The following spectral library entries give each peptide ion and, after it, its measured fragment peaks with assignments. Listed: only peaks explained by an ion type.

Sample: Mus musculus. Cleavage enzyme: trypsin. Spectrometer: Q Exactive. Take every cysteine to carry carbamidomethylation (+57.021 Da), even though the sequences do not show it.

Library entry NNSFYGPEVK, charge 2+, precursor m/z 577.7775
926.460 (int. 41) y_8
839.428 (int. 44) y_7
692.360 (int. 97) y_6
529.298 (int. 100) y_5
511.287 (int. 11) y_5-H2O
472.275 (int. 39) y_4
447.186 (int. 14) int(YGPE)
445.180 (int. 4) b_4-H2O
383.190 (int. 13) int(GPEV)
326.172 (int. 22) int(PEV)
316.125 (int. 20) b_3
299.098 (int. 27) b_3-NH3
298.115 (int. 35) b_3-H2O
284.124 (int. 40) int(GPE)
246.181 (int. 58) y_2
235.108 (int. 5) int(SF)
229.117 (int. 11) int(EV)
229.093 (int. 75) b_2
228.170 (int. 5) y_2-H2O
227.102 (int. 35) int(PE)
212.066 (int. 83) b_2-NH3
207.112 (int. 12) int(SF-CO)
201.098 (int. 10) a_2
199.107 (int. 6) int(PE-CO)
155.081 (int. 13) int(GP)
147.113 (int. 33) y_1
136.076 (int. 29) Y immonium
130.087 (int. 19) y_1-NH3
129.102 (int. 27) y_1-H2O
120.081 (int. 33) F immonium
Est. probability: 0.99

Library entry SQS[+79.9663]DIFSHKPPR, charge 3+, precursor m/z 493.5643
868.480 (int. 10) y_7
721.410 (int. 14) y_6
634.380 (int. 11) y_5
583.309 (int. 13) y_10-H3PO4²⁺
548.802 (int. 3) y_9²⁺
500.263 (int. 9) int(FSHK)
497.319 (int. 28) y_4
491.285 (int. 6) y_8²⁺
434.742 (int. 10) y_7²⁺
400.147 (int. 1) b_4-H3PO4
396.118 (int. 2) int(S[+79.9663]DI)
372.166 (int. 5) int(FSH)
369.224 (int. 100) y_3
361.205 (int. 7) y_6²⁺
353.193 (int. 7) int(SHK)
352.201 (int. 2) y_3-NH3
351.213 (int. 7) y_3-H2O
317.693 (int. 10) y_5²⁺
285.119 (int. 2) b_3-H3PO4
272.172 (int. 6) y_2
266.161 (int. 13) int(HK)
225.098 (int. 10) int(SH)
216.098 (int. 15) b_2
199.072 (int. 10) b_2-NH3
198.088 (int. 2) b_2-H2O
197.102 (int. 1) int(SH-CO)
175.119 (int. 33) y_1
120.081 (int. 13) F immonium
Est. probability: 0.99

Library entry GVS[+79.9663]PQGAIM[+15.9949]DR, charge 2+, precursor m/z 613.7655
903.430 (int. 19) y_8
839.430 (int. 18) y_8-CH4SO
806.374 (int. 21) y_7
678.322 (int. 100) y_6
550.263 (int. 14) y_4
452.214 (int. 11) y_8²⁺
451.229 (int. 13) b_5-H3PO4
226.118 (int. 53) b_3-H3PO4
175.118 (int. 46) y_1
139.086 (int. 21) b_2-H2O
129.102 (int. 45) a_2
Est. probability: 0.99

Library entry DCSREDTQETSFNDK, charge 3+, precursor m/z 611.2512
992.371 (int. 27) b_8
974.370 (int. 6) b_8-H2O
951.406 (int. 18) y_8-NH3
864.317 (int. 48) b_7
846.304 (int. 34) b_7-H2O
840.375 (int. 60) y_7
822.365 (int. 26) y_7-H2O
763.268 (int. 69) b_6
745.258 (int. 7) b_6-H2O
711.332 (int. 100) y_6
648.240 (int. 36) b_5
523.253 (int. 65) y_4
519.199 (int. 11) b_4
506.225 (int. 13) y_4-NH3
488.212 (int. 29) int(SRED)
464.178 (int. 7) int(SFND)
432.662 (int. 6) b_7²⁺
423.656 (int. 6) b_7-H2O²⁺
377.144 (int. 6) int(FND)
376.183 (int. 70) y_3
359.157 (int. 35) y_3-NH3
276.065 (int. 47) b_2
262.141 (int. 45) y_2
262.119 (int. 7) int(FN)
248.070 (int. 19) a_2
235.108 (int. 10) int(SF)
230.113 (int. 16) int(TQ)
207.112 (int. 21) int(SF-CO)
189.087 (int. 12) int(TS)
147.113 (int. 32) y_1
130.086 (int. 13) y_1-NH3
129.103 (int. 31) y_1-H2O
120.081 (int. 37) F immonium
Est. probability: 0.99

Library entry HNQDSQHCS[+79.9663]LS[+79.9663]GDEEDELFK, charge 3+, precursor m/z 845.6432
1150.488 (int. 27) y_10-H3PO4
1081.474 (int. 27) y_9
909.422 (int. 24) y_7
847.344 (int. 25) b_7
710.287 (int. 56) b_6
693.271 (int. 11) b_6-NH3
692.279 (int. 13) b_6-H2O
595.240 (int. 11) b_10-H3PO4²⁺
538.698 (int. 22) b_9-H3PO4²⁺
536.307 (int. 38) y_4
518.292 (int. 8) y_4-H2O
504.189 (int. 8) b_8²⁺
495.193 (int. 25) b_4
424.178 (int. 32) b_7²⁺
407.264 (int. 31) y_3
380.165 (int. 8) b_3
294.181 (int. 100) y_2
276.170 (int. 7) y_2-H2O
252.109 (int. 89) b_2
245.076 (int. 12) int(DE)
243.135 (int. 7) int(EL)
243.108 (int. 12) int(NQ)
235.082 (int. 24) b_2-NH3
227.065 (int. 7) int(DE-H2O)
147.113 (int. 77) y_1
133.042 (int. 8) C(cam) immonium
130.086 (int. 45) y_1-NH3
129.102 (int. 91) y_1-H2O
120.081 (int. 62) F immonium
Est. probability: 0.99